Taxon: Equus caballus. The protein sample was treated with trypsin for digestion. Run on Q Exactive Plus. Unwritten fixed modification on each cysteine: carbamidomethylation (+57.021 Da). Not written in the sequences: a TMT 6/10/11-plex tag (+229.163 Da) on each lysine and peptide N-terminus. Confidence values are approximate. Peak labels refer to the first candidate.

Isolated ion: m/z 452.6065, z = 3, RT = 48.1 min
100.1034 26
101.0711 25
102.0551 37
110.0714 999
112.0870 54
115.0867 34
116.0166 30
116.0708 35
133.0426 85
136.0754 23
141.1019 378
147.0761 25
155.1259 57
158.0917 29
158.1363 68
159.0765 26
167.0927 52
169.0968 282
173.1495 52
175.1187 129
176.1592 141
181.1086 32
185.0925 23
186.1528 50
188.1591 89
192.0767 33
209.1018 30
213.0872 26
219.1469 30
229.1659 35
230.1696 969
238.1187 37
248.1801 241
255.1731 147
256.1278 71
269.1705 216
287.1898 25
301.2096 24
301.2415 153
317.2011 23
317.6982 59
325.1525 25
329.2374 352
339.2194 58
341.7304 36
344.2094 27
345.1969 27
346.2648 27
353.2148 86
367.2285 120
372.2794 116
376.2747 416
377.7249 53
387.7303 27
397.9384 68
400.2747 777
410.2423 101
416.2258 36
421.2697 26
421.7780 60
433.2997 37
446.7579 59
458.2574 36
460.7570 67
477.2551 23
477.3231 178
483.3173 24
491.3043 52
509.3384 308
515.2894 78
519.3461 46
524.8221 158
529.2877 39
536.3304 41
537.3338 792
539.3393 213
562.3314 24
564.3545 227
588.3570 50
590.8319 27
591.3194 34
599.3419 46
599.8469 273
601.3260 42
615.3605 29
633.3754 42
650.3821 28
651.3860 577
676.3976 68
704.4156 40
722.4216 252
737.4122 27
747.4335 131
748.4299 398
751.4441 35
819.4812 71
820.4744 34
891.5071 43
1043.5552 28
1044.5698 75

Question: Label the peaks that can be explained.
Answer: y_1 +K = 376.2747, y_2 +T = 477.3231, y_3 +S = 564.3545, y_4 +S = 651.3860, y_5 +A = 722.4216, y_6 +P = 819.4812, y_6(2+) = 410.2423, b_1 +V = 329.2374, b_2 +A = 400.2747, b_3 +H = 537.3338, b_3(2+) = 269.1705, b_4(2+) +P = 317.6982, b_5(2+) +A = 353.2148, y_4-H2O = 633.3754, y_5-H2O = 704.4156, b_5-H2O(2+) = 344.2094, b_6-H2O(2+) = 387.7303, a_1 = 301.2415, a_2 = 372.2794, a_3 = 509.3384, internal PA-CO = 141.1019, internal AS = 159.0765, internal PA = 169.0968, internal AH-CO = 181.1086, internal AH = 209.1018, internal PAS-H2O = 238.1187, internal PAS = 256.1278, immonium H = 110.0714, tag ion = 230.1696

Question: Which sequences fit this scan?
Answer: VAHPASSTK (almost certain)

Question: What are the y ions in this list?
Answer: y1, y2, y3, y4, y5 and y6.

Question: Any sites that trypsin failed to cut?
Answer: Missed sites: 0.

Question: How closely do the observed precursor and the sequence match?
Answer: Calculated m/z 452.6064 implies an error of +0.2 ppm.